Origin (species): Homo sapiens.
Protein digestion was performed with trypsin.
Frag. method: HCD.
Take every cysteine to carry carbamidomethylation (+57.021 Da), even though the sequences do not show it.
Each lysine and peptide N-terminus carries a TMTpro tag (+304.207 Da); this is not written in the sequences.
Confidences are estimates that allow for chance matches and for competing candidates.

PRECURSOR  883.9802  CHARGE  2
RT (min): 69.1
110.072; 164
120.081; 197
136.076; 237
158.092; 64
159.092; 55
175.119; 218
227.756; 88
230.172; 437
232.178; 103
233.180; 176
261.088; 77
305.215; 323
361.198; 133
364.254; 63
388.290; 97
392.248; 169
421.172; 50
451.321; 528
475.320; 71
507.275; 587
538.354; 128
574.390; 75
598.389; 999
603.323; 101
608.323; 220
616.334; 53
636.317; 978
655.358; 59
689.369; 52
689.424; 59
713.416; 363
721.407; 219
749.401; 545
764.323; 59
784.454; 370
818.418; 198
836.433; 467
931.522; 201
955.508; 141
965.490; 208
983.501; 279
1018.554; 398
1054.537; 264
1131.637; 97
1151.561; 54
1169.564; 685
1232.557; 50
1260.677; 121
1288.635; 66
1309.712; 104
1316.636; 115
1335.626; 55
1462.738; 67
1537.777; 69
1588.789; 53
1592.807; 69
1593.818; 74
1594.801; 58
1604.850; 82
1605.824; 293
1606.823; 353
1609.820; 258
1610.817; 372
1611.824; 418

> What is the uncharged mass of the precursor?
The value is 1765.946 Da, the product of (m/z − 1.00728) and 2.

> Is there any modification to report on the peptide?
No reportable modification.

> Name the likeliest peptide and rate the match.
SDEISFADFK (confidence 0.99)

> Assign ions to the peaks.
598.389: y2; 636.317: b3; 1169.564: b8; 507.275: b2; 749.401: b4; 451.321: y1; 836.433: b5; 1018.554: y6; 784.454: y4; 713.416: y3; 305.215: intact tag; 983.501: b6; 1054.537: b7; 608.323: a3; 721.407: a4; 965.490: b6-H2O; 931.522: y5; 818.418: b5-H2O; 120.081: immonium F; 392.248: b1; 955.508: a6; 1260.677: y8; 1316.636: b9; 1131.637: y7; 1288.635: a9; 364.254: a1; 1151.561: b8-H2O; 421.172: SFAD internal

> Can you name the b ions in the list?
b1, b2, b3, b4, b5, b6, b7, b8 and b9.

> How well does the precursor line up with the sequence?
The calculated value is m/z 883.9765, and the resulting error is +4.2 ppm.

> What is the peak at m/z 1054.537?
The m/z 1054.537 peak is b7, meaning the first 7 residues (SDEISFA), charge 1+.